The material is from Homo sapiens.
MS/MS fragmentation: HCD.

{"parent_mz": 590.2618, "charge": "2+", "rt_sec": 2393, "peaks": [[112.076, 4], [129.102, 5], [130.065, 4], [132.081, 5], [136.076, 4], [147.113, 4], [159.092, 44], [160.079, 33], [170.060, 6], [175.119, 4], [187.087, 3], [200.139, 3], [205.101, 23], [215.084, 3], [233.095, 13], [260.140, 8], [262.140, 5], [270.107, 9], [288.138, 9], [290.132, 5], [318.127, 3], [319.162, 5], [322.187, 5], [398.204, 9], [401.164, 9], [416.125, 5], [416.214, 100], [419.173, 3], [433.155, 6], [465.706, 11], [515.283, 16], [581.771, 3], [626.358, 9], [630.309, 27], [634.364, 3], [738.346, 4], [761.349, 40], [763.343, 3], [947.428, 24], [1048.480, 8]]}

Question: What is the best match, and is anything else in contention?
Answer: MTWMDVPGDK [very strong]

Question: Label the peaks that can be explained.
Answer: y4 416.214 | immonium W 159.092 | y7 761.349 | y6 630.309 | y8 947.428 | a2 205.101 | y5 515.283 | b2 233.095 | y8-NH3 2+ 465.706 | b3-H2O 401.164 | int. PGD 270.107 | y4-H2O 398.204 | y9 1048.480 | int. WMD 433.155 | y2 262.140 | int. WM-CO 290.132 | y1-H2O 129.102 | y3 319.162 | y1 147.113 | b2-H2O 215.084 | b3 419.173 | int. WM 318.127

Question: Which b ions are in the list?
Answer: b2 and b3.

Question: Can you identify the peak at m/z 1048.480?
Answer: The peak at m/z 1048.480 belongs to y9, i.e. the last 9 residues (TWMDVPGDK), charge 1+.

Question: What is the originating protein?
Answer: Vacuolar protein sorting-associated protein 4A (VPS4A, Q9UN37), residues 387 to 396; number of other genes with the same peptide: 1.